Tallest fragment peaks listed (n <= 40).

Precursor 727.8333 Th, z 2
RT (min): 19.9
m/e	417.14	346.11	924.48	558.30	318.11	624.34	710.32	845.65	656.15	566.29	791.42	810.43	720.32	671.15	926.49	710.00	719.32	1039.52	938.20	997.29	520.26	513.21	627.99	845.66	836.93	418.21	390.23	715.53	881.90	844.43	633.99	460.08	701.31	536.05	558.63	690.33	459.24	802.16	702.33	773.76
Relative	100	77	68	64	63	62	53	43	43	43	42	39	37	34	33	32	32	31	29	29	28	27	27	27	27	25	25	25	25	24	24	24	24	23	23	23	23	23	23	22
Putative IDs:
1. (ac)-GDMANNSVAYSGVK - 90%
Formula: C60H95N17O23S
Precursor mass error: +0.9 ppm
Matched intensity: 32%
Cleavages seen: 6 of 13
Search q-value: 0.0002
Source protein: Plasma membrane calcium-transporting ATPase 1 (Atp2b1, G5E829)
Residues: 2-15
Measured neutral mass: 1453.652 Da
Order not fixed by the main ion series: G1-M3, S7-V8, A9-Y10, S11-K14
Fragment annotation: 318.11: a3 | 346.11: b3 | 390.23: y4 | 417.14: b4 | 624.34: y6 | 719.32: precursor-NH3^2 | 810.43: y8 | 924.48: y9

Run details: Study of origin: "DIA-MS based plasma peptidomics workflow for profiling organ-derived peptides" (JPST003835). Sample species: Mus musculus. The sample: material: cerebellum; extract: endogenous peptide extract. Enzyme field: none; sample not digested. Acquisition instrument: timsTOF HT.